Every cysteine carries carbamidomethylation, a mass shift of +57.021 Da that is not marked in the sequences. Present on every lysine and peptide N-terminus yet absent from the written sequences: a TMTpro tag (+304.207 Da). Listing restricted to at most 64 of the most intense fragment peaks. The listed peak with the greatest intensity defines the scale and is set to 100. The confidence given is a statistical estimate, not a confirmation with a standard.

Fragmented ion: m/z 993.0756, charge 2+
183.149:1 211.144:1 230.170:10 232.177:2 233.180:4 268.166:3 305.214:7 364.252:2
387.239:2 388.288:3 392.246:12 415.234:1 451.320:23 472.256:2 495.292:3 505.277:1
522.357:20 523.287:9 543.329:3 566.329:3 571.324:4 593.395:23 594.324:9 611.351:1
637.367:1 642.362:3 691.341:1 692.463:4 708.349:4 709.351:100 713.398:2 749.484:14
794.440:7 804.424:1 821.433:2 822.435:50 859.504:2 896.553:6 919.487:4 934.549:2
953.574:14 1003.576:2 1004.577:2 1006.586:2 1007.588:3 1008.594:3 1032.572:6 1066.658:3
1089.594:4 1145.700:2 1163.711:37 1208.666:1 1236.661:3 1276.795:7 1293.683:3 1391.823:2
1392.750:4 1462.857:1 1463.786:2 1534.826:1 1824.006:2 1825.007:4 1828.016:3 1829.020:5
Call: SMADIPLGFGVAAK (99%)
Modifications: only the fixed ones | Calculated monoisotopic mass: 1984.1313 Da | Intensity explained: 86% | Bond coverage: 13 of 13 | Protein: 60S ribosome subunit biogenesis protein NIP7 homolog (NIP7, Q9Y221) | Protein positions: 135-148 | Species: Homo sapiens | Precursor neutral mass: 1984.137 Da | Termini: one end was not made by the enzyme
Labelled peaks: 183.15 -> int. IP-CO | 211.14 -> int. IP | 268.17 -> int. PLG | 305.21 -> tag ion | 364.25 -> a1 | 392.25 -> b1 | 415.23 -> int. PLGF | 451.32 -> y1 | 472.26 -> int. PLGFG | 495.29 -> a2 | 505.28 -> b2-H2O | 522.36 -> y2 | 523.29 -> b2 | 566.33 -> a3 | 571.32 -> int. PLGFGV | 593.40 -> y3 | 594.32 -> b3 | 691.34 -> b4-H2O | 692.46 -> y4 | 709.35 -> b4 | 749.48 -> y5 | 794.44 -> a5 | 804.42 -> b5-H2O | 822.44 -> b5 | 896.55 -> y6 | 919.49 -> b6 | 953.57 -> y7 | 1004.58 -> a7 | 1032.57 -> b7 | 1066.66 -> y8 | 1089.59 -> b8 | 1163.71 -> y9 | 1208.67 -> a9 | 1236.66 -> b9 | 1276.80 -> y10 | 1293.68 -> b10 | 1391.82 -> y11 | 1392.75 -> b11 | 1462.86 -> y12 | 1463.79 -> b12 | 1534.83 -> b13

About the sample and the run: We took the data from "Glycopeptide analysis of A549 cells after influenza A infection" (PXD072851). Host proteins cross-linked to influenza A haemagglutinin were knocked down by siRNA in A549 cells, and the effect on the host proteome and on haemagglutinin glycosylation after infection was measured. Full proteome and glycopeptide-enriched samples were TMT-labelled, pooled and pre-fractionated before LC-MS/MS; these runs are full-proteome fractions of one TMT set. Sample details: organism: Homo sapiens; influenza A virus; strain: A549; material: cells; fraction: F13. Enzyme used for proteolysis: trypsin. Tandem mass spectra were obtained by HCD.